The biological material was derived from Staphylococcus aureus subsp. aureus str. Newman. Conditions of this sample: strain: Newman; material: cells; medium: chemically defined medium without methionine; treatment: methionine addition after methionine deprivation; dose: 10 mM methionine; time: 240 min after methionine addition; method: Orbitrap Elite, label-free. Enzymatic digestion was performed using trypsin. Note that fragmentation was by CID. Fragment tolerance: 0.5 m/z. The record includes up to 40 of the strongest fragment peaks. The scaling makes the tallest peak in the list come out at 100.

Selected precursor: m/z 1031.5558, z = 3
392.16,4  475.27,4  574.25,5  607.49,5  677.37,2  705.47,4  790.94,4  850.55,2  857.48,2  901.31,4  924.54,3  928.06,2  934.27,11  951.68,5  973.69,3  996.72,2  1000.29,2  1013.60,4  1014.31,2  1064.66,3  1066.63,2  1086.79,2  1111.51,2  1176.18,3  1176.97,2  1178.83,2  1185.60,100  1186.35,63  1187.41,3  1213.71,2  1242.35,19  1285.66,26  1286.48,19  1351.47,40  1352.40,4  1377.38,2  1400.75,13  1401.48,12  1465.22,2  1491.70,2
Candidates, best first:
1) YEVMSIPTLIVFK(+58.01)DGQPVDKVVGFQPK 35%
Observed mass: 3091.646 Da
Marked peaks:
b3	392.16
y11(2+)	607.49
b6-H2O	705.47
y15(2+)	850.55
y24(3+)	901.31
y25(3+)	934.27
y17(2+)	973.69
y21(2+)	1185.60
y11	1213.71
y22(2+)	1242.35
y23(2+)	1285.66
y24(2+)	1351.47
y25(2+)	1400.75